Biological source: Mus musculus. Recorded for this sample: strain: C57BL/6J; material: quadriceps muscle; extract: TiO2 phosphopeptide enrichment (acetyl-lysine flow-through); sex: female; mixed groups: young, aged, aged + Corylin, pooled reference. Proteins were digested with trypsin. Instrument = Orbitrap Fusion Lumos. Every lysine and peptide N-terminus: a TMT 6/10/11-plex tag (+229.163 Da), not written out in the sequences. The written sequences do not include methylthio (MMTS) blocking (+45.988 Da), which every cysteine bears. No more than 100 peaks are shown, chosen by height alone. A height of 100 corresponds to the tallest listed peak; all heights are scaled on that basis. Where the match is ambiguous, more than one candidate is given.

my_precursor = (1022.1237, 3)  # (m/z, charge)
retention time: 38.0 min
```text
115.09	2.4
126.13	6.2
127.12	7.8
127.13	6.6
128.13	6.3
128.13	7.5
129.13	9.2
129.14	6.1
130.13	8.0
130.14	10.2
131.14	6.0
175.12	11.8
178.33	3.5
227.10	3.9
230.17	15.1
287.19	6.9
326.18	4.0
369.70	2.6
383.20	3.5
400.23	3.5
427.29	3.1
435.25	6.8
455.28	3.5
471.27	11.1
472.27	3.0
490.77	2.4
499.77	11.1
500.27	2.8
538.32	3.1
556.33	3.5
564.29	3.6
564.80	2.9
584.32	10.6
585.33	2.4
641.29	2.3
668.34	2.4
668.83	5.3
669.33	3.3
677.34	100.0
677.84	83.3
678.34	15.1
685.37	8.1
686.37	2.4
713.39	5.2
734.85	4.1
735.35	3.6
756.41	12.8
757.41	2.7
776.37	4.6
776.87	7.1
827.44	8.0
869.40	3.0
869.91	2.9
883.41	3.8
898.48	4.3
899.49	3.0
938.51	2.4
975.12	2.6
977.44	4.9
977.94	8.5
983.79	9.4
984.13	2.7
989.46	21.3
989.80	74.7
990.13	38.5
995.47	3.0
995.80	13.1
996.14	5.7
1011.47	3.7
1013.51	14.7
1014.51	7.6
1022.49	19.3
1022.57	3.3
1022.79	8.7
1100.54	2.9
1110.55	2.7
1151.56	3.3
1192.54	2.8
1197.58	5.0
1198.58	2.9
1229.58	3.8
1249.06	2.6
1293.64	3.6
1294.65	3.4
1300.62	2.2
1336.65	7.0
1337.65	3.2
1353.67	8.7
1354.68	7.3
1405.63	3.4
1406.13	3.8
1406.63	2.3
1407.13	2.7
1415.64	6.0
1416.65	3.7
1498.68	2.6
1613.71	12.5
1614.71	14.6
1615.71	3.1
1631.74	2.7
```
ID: GPAETAAADSEADT[Phospho]DPEEERIEAGPAR
ID confidence: 99%
PTMs: phosphorylation on T14
Elemental formula: C119[13C]4H196N34[15N]O54P
Error: -0.5 ppm
Share of listed intensity explained: 72%
Bond coverage: 21 of 26
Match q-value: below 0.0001
Protein: F-box only protein 31 (Fbxo31, Q3TQF0)
Organism: Mus musculus
Measured neutral mass: 3063.349 Da
Matched peaks: 126.13 reporter ion, 127.12 reporter ion, 127.13 reporter ion, 128.13 reporter ion, 128.13 reporter ion, 129.13 reporter ion, 129.14 reporter ion, 130.13 reporter ion, 130.14 reporter ion, 131.14 reporter ion, 175.12 y1, 227.10 int. PE, 230.17 cleaved tag, 287.19 b1, 326.18 y3-NH3, 383.20 y4-NH3, 400.23 y4, 427.29 a3, 435.25 y8++, 455.28 b3, 471.27 y5, 472.27 y5 M+1, 490.77 y9-H2O++, 499.77 y9++, 500.27 y9++ M+1, 556.33 a4, 564.29 y10++, 564.80 y10++ M+1, 584.32 b4, 585.33 b4 M+1, 641.29 int. PEEER, 668.34 y12-H2O++, 668.83 y12-NH3++, 669.33 y12-NH3++ M+1, 677.34 y12++, 677.84 y12++ M+1, 678.34 y12++ M+2, 685.37 b5, 686.37 b5 M+1, 713.39 y7, 734.85 y13++, 735.35 y13++ M+1, 756.41 b6, 757.41 b6 M+1, 776.37 y14-H3PO4++, 776.87 y14-H3PO4++ M+1, 827.44 b7, 869.40 y16-H3PO4++, 869.91 y16-H3PO4++ M+1, 898.48 b8, 899.49 b8 M+1, 977.44 y18-H3PO4++, 977.94 y18-H3PO4++ M+1, 989.46 parent-H3PO4+++, 1013.51 b9, 1014.51 b9 M+1, 1100.54 b10, 1110.55 y10-NH3, 1229.58 b11, 1300.62 b12, 1336.65 y12-NH3, 1337.65 y12-NH3 M+1, 1353.67 y12, 1354.68 y12 M+1, 1415.64 b13, 1416.65 b13 M+1, 1498.68 b14-H3PO4, 1613.71 b15-H3PO4, 1614.71 b15-H3PO4 M+1, 1615.71 b15-H3PO4 M+2